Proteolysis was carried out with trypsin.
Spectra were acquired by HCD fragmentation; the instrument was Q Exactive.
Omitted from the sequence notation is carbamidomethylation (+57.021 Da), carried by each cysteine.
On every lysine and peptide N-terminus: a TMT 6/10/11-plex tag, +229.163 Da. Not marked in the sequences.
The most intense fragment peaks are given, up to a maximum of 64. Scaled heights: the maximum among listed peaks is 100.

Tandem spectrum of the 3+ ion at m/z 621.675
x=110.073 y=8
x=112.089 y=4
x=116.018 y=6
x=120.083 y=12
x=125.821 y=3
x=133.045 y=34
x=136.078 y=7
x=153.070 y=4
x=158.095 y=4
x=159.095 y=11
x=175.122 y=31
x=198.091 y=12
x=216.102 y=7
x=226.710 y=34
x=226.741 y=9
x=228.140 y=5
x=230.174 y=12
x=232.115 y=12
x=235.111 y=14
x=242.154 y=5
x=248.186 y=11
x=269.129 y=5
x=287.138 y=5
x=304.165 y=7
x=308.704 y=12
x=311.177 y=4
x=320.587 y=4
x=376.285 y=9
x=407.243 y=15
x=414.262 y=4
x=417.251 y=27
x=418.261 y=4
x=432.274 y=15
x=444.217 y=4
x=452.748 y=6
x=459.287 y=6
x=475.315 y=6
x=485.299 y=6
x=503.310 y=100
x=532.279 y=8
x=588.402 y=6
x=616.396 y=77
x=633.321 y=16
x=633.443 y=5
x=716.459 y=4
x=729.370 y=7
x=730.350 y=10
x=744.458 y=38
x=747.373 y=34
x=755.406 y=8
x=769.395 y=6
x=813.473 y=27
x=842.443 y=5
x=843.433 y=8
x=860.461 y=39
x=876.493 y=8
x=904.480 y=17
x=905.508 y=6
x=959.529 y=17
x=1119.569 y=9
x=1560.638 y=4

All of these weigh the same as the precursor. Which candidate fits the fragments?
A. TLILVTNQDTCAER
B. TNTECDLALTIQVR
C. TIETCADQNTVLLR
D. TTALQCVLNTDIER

D (TTALQCVLNTDIER).

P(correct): 99%
Peaks accounted for: [(112.09, "Imm-R-NH3"), (133.05, "Imm-C(cam)"), (158.10, "y(1)-NH3"), (175.12, "y(1)"), (198.09, "internal-NT-H2O"), (216.10, "internal-NT"), (228.14, "internal-LN"), (230.17, "whole tag"), (242.15, "internal-LQ"), (287.14, "y(2)-NH3"), (304.17, "y(2)"), (414.26, "b(2)-H2O"), (417.25, "y(3)"), (418.26, "y(3) M+1"), (432.27, "b(2)"), (444.22, "internal-LNTD"), (475.32, "a(3)"), (485.30, "b(3)-H2O"), (503.31, "b(3)"), (532.28, "y(4)"), (588.40, "a(4)"), (616.40, "b(4)"), (716.46, "a(5)"), (729.37, "y(6)-H2O"), (730.35, "y(6)-NH3"), (744.46, "b(5)"), (747.37, "y(6)"), (842.44, "y(7)-H2O"), (843.43, "y(7)-NH3"), (860.46, "y(7)"), (876.49, "a(6)"), (904.48, "b(6)"), (959.53, "y(8)"), (1119.57, "y(9)")]